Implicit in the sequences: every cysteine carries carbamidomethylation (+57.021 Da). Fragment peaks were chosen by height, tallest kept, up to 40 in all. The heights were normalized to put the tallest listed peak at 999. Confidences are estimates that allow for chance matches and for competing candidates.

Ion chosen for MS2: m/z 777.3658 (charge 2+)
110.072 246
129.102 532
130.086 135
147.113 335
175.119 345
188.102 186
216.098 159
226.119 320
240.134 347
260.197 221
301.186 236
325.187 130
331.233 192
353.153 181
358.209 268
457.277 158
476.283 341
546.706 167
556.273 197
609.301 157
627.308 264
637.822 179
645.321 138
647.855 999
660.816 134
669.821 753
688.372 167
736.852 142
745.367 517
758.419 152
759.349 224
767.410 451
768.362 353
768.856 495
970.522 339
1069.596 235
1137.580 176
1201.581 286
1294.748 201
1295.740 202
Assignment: NTHSM[Oxidation]ADSYSLAIK
How sure: 90%
Chemical formula: C65H104N18O24S
Theoretical neutral mass: 1552.7192 Da
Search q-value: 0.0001
Annotation:
  147.113 y(1)
  260.197 y(2)
  331.233 y(3)
  1201.581 y(11)
  669.821 y(12)(2+)
  216.098 b(2)
  353.153 b(3)
  129.102 y(1)-H2O
  130.086 y(1)-NH3
  1137.580 y(11)-CH4SO
  637.822 y(12)-CH4SO(2+)
  660.816 y(12)-H2O(2+)
  546.706 b(10)-H2O(2+)
  188.102 a(2)
  745.367 precursor-CH4SO(2+)
  768.362 precursor-H2O(2+)
  768.856 precursor-NH3(2+)
  110.072 H immonium

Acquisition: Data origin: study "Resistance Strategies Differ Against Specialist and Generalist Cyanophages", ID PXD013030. Recorded for this sample: organism: Synechococcus; treatment: uninfected. Digestion protease: trypsin. Instrument: Q Exactive; fragmentation: HCD.